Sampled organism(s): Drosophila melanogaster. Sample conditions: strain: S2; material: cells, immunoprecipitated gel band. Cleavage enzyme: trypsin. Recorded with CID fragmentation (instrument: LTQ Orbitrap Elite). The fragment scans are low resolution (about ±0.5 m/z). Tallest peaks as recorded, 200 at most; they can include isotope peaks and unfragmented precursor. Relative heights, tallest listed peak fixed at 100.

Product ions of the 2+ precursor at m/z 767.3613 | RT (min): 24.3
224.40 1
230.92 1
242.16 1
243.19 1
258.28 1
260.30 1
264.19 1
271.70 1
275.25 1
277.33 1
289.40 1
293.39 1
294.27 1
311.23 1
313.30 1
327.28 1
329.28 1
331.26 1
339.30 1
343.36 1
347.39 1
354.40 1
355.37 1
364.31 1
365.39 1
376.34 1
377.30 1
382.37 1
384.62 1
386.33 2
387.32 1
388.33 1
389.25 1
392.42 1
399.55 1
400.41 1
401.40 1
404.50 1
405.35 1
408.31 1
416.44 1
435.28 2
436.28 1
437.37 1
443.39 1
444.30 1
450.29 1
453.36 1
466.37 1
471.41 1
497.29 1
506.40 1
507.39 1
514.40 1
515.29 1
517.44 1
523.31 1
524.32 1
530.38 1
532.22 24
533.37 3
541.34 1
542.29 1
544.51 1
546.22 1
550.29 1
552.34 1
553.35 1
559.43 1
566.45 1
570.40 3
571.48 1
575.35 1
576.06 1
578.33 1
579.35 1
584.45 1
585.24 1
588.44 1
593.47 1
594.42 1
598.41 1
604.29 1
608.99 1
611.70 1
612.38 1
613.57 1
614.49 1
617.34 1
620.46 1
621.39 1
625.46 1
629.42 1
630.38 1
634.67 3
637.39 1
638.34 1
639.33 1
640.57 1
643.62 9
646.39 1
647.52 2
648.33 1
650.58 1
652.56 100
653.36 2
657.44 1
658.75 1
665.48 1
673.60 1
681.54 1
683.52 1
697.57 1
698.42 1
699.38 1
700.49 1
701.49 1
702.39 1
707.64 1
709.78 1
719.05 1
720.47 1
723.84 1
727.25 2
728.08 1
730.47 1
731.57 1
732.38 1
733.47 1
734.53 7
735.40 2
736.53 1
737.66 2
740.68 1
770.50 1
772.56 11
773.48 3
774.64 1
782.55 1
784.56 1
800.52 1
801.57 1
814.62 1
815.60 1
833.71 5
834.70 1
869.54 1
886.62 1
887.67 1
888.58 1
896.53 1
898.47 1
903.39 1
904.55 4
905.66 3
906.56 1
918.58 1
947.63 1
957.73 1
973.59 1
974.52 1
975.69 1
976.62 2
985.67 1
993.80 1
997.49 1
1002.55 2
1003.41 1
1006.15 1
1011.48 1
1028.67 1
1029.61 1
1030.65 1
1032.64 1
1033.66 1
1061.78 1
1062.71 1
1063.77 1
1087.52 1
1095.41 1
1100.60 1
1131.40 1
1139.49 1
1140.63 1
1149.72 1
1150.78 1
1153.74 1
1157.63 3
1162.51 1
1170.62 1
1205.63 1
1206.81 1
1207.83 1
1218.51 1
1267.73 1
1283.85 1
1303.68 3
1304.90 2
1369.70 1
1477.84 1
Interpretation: TEPGSSAAVSDPC(+57.02)KK
Posterior probability: 0.99
Close rivals: -
Precursor error: -3.9 ppm
Precursor neutral mass: 1532.708 Da
Order taken from the database: T1-E2, P3-A7, S10-D11, P12-K15
Matched peaks: y13^2 = 652.56, y4 or y10^2 = 532.22, a9 = 772.56, y13-H2O^2 = 643.62, y6 = 734.53, y7 = 833.71, y8 = 904.55, y13 = 1303.68, b11 = 1002.55, y6 isotope = 735.40, y7 isotope = 834.70, b11 isotope = 1003.41